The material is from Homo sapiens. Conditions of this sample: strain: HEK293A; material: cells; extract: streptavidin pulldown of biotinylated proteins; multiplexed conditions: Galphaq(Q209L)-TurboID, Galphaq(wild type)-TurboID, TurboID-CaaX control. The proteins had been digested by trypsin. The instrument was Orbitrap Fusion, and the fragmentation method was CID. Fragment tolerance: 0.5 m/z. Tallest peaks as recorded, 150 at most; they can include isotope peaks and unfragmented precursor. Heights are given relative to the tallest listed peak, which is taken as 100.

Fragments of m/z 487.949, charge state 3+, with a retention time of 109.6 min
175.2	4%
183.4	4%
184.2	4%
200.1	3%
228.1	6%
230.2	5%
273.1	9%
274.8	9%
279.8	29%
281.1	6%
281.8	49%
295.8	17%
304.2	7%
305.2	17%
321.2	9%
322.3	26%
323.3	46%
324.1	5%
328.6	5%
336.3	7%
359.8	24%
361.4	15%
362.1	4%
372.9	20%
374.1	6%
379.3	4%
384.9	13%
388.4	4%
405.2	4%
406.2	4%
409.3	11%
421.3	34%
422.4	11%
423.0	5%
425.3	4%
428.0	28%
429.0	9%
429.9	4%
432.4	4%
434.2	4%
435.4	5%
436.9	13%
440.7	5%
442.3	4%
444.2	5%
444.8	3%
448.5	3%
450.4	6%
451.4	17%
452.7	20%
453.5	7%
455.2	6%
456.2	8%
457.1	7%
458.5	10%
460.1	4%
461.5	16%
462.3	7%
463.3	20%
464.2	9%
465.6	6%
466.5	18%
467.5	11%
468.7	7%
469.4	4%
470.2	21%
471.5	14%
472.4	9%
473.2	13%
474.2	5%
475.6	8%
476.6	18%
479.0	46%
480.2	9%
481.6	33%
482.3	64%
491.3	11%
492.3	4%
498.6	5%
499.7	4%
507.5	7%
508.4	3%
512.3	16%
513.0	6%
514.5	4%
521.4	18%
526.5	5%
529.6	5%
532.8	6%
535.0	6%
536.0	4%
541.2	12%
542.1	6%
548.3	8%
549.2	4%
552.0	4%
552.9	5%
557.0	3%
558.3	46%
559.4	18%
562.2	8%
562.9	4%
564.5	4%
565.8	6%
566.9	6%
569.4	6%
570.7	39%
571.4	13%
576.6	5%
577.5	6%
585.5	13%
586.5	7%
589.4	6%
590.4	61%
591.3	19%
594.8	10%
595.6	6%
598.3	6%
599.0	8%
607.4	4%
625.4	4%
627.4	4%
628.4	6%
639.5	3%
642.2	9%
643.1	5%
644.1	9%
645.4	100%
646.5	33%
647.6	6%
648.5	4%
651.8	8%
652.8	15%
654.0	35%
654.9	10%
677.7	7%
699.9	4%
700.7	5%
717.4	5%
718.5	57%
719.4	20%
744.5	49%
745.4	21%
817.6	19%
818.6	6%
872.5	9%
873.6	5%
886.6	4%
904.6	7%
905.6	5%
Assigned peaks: y_1 = 175.2 | y_2 = 322.3 | y_3 = 421.3 | y_4 = 558.3 | y_4^2 = 279.8 | y_5 = 645.4 | y_5^2 = 323.3 | y_6 = 744.5 | y_6^2 = 372.9 | y_7 = 872.5 | y_7^2 = 436.9 | b_1 = 491.3 | b_2 = 590.4 | b_3 = 718.5 | b_4 = 817.6 | b_4^2 = 409.3 | b_5 = 904.6 | b_6^2 = 521.4 | b_7^2 = 570.7 | y_2-17 = 305.2 | a_1 = 463.3 | p-18^3 = 482.3 | y_3 isotope = 422.4 | b_1 isotope = 492.3 | y_4 isotope = 559.4 | b_2 isotope = 591.3 | y_5 isotope = 646.5 | b_3 isotope = 719.4 | y_6 isotope = 745.4 | b_4 isotope = 818.6 | y_7 isotope = 873.6 | b_5 isotope = 905.6
Best match: (tmtpro)-WVQVSHVFR
ID confidence: 99%
Next best: nothing close
Formula: C63[13C]7H105N17[15N]2O15; Bonds covered: 8 of 8; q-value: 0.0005; Organism: Homo sapiens